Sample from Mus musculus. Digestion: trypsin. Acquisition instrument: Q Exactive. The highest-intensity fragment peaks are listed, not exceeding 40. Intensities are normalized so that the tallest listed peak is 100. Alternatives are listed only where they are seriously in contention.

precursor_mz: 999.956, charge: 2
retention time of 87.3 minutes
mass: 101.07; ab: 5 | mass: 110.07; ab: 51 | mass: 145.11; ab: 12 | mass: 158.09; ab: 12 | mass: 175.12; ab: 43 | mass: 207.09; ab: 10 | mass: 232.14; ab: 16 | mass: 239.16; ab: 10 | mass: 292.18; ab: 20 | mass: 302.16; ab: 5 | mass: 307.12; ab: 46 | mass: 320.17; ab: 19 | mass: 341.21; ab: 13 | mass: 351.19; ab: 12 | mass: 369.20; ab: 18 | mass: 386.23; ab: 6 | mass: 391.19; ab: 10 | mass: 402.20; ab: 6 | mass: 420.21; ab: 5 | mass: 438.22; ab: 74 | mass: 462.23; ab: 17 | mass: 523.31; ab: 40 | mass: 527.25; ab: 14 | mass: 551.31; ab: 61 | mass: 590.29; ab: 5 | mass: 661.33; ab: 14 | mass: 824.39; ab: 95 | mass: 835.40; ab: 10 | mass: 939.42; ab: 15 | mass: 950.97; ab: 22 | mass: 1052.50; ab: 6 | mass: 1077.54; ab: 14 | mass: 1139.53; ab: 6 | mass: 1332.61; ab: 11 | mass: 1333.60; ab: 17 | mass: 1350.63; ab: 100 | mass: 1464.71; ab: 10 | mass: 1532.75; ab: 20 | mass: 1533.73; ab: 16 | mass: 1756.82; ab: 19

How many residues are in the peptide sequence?
Peptide length = 16 residues.

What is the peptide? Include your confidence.
* (itraq4)-SHS(ph)LPNSLDYAQASER, probability 0.99

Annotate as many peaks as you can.
175.12 y1, 391.19 y3, 462.23 y4, 590.29 y5, 661.33 y6, 824.39 y7, 939.42 y8, 1052.50 y9, 1139.53 y10, 1350.63 y12, 232.14 b1, 369.20 b2, 158.09 y1-NH3, 1332.61 y12-H2O, 1333.60 y12-NH3, 1532.75 y14-H3PO4, 835.40 y15-H3PO4^2, 351.19 b2-H2O, 438.22 b3-H3PO4, 551.31 b4-H3PO4, 1077.54 b9-H3PO4, 341.21 a2, 950.97 precursor-H3PO4^2, 527.25 PNSLD internal, 101.07 imm(Q), 110.07 imm(H), 145.11 intact tag

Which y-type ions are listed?
y1, y3, y4, y5, y6, y7, y8, y9, y10 and y12.

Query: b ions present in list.
b1 and b2.

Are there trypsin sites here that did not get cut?
Zero.

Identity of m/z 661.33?
The ion y6 gives the peak at m/z 661.33; it corresponds to the last 6 residues (AQASER), charge 1+.